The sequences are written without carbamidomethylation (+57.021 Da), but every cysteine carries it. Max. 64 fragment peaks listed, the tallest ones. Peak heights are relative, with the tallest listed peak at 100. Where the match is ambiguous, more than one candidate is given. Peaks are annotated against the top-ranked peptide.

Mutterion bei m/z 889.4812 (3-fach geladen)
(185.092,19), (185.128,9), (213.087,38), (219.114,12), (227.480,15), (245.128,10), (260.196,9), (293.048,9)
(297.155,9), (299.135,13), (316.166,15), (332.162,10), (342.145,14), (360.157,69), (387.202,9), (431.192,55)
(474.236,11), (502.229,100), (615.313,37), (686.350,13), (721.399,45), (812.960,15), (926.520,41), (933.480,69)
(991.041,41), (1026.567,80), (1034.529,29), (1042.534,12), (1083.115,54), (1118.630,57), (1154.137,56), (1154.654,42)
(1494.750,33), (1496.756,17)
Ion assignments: y7 721.399; y9 +PD 933.480; y10 +T 1034.529; y16++ 812.960; y18++ +AR 926.520; y19++ +E 991.041; y20++ +A 1026.567; y21++ +L 1083.115; y22++ +A 1118.630; y23++ +A 1154.137; b2 +DP 213.087; b3 +F 360.157; b4 +A 431.192; b5 +A 502.229; b6 +L 615.313; b7 +A 686.350; b10 +EAR 1042.534; y2-NH3 245.128; y3-NH3 316.166; b3-H2O 342.145; a2 185.092; a3 332.162; a5 474.236; internal-AL 185.128; internal-FA 219.114; internal-PFAA 387.202
Sequence: DPFAALAEARPPLGLITPDALFGASR (0.90)
Mods: none | Chemical formula: C122H192N32O35 | Monoisotopic mass: 2665.4228 Da | Precursor mass error: -0.4 ppm | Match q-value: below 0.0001 | Measured neutral mass: 2665.422 Da

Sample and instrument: Organism(s): Paracoccus denitrificans PD1222. The sample: strain: PD1222; material: cells; time: mid-exponential phase; extract: SDS lysate, tryptic peptides (SP3). Digestion of the proteins employed trypsin. The mass spectrometer used for acquisition was Q Exactive.